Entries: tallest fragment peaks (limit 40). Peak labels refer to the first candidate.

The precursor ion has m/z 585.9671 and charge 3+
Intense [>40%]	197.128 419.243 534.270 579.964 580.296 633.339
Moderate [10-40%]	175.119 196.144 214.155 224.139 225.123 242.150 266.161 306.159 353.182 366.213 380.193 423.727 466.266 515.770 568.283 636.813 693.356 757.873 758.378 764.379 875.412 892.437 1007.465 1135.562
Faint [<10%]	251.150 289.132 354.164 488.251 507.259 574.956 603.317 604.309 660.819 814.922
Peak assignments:
m/z 175.119: y1
m/z 306.159: y2
m/z 419.243: y3
m/z 534.270: y4
m/z 633.339: y5
m/z 764.379: y6
m/z 892.437: y7
m/z 1007.465: y8
m/z 1135.562: y9
m/z 568.283: y9 2+
m/z 636.813: y10 2+
m/z 693.356: y11 2+
m/z 757.873: y12 2+
m/z 242.150: b2
m/z 289.132: y2-NH3
m/z 875.412: y7-NH3
m/z 224.139: b2-H2O
m/z 225.123: b2-NH3
m/z 353.182: b3-H2O
m/z 354.164: b3-NH3
m/z 466.266: b4-H2O
m/z 604.309: b5-NH3
m/z 366.213: b6-H2O 2+
m/z 423.727: b7-H2O 2+
m/z 488.251: b8-NH3 2+
m/z 660.819: b11-NH3 2+
m/z 214.155: a2
m/z 579.964: parent-H2O 3+
m/z 580.296: parent-NH3 3+
m/z 251.150: int(LH)
m/z 266.161: int(HK)
m/z 380.193: int(ELH)
m/z 758.378: y12 2+ iso1
First choice: QLELHKDQMVDIMR (99%)
Formula: C74H126N22O23S2; Precursor error: -0.7 ppm; Share of listed intensity explained: 85%; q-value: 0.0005; Stretches of unproven order: Q1-L2

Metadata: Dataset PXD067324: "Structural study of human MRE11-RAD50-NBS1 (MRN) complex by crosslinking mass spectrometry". Taxon: Homo sapiens. Conditions of this sample: material: purified recombinant MRN complex with ATM and DNA; strain: Expi293F (expression host); treatment: BS3 crosslinking with 80 bp dsDNA, ATP and ATM; extract: in-gel trypsin digest. Digestion of the proteins employed trypsin. Analysis was carried out on Orbitrap Exploris 480. Note that fragments of known charge are reported as if singly charged.